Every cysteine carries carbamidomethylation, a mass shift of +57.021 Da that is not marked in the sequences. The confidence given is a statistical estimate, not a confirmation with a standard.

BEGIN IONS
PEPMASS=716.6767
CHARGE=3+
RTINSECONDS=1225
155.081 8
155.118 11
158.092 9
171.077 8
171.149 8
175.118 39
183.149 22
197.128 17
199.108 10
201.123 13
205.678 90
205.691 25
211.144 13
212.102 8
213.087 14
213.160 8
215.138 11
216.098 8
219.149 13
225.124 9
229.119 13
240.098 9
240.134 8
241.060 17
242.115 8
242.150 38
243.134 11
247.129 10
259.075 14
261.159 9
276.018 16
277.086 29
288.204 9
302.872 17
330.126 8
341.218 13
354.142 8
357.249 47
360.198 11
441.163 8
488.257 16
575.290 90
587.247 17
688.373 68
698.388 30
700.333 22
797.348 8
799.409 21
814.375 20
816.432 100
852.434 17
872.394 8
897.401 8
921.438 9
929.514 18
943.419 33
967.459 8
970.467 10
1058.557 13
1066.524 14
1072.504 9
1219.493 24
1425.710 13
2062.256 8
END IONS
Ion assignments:
- 175.118: y1
- 360.198: y3
- 488.257: y4
- 575.290: y5
- 688.373: y6
- 816.432: y7
- 929.514: y8
- 1058.557: y9
- 155.118: b1
- 587.247: b5
- 700.333: b6
- 814.375: b7
- 943.419: b8
- 1219.493: b10
- 158.092: y1-NH3
- 799.409: y7-NH3
- 797.348: b7-NH3
- 201.123: internal-LS
- 215.138: internal-EI-CO
- 216.098: internal-SQ
- 225.124: internal-EI-H2O
- 229.119: internal-DL
- 242.150: internal-IQ
- 243.134: internal-EI
- 259.075: internal-EM[Oxidation]-H2O
- 277.086: internal-EM[Oxidation]
Matches:
1. [Delta:H(2)C(2)]-KMEGDLNEM[Oxidation]EIQLSQANR (0.90)
Mods: an acetaldehyde adduct on the N-terminus and oxidation on M9; Theoretical neutral mass: 2146.9987 Da; Precursor mass error: +4.4 ppm; Matched intensity: 54%; Cleavages seen: 13 of 17; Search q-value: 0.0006; Residues whose order the peaks leave open: M2-D5, A16-N17

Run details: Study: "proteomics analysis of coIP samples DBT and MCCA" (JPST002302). Organism: Mus musculus. Conditions of this sample: genotype: wild type; treatment: IgG control pull-down. Digestion enzyme: trypsin. Fragmentation: HCD; instrument: Q Exactive.